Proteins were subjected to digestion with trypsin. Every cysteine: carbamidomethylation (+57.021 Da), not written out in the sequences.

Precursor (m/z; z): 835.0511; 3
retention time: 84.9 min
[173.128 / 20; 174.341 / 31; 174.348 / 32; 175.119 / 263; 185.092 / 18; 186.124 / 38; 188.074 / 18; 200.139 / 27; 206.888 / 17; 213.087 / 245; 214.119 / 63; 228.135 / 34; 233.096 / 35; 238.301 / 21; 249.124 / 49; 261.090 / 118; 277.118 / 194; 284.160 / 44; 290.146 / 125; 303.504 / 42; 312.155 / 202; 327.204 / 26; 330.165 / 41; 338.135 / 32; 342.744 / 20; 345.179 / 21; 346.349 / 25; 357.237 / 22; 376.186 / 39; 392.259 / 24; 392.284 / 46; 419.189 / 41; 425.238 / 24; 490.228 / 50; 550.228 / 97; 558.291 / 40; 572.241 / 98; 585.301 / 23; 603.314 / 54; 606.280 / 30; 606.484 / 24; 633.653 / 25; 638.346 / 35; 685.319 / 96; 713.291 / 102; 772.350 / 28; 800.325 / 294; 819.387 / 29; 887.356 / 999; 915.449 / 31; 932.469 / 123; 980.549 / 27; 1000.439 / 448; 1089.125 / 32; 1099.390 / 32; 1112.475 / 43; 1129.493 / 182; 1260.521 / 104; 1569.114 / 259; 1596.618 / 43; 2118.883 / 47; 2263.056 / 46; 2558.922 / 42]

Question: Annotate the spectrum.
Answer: y1 +R at 175.119 | y2 +D at 290.146 | y3 +E at 419.189 | y4 +M at 550.228 | y5 +Y at 713.291 | y6 +S at 800.325 | y7 +S at 887.356 | y8 +I at 1000.439 | y10 +ME at 1260.521 | b2 +FE at 277.118 | b3 +V at 376.186 | b4 +N at 490.228 | b5 +I at 603.314 | b7 +SE at 819.387 | b8 +L at 932.469 | b5-H2O at 585.301 | b8-NH3 at 915.449 | a2 at 249.124 | int. PD-CO at 185.092 | int. VN-CO at 186.124 | int. NI-CO at 200.139 | int. PD at 213.087 | int. VN at 214.119 | int. NI at 228.135 | int. ME-CO at 233.096 | int. ME at 261.090 | int. PDV at 312.155 | int. VNI at 327.204 | int. ISE at 330.165 | int. SSY at 338.135 | int. LPDV at 425.238 | int. PDVME at 572.241 | int. PDVMEI at 685.319

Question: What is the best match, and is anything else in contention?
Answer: FEVNISELPDVMEISSYMEDR (0.99)

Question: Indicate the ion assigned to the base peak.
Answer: m/z 887.356: y7, the last 7 residues (SSYMEDR), charge 1+.

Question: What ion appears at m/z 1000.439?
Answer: m/z 1000.439 represents y8, namely the last 8 residues (ISSYMEDR), charge 1+.

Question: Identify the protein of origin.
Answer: RNA helicase (G4V6L7), residues 406 to 426.

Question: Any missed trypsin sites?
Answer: None.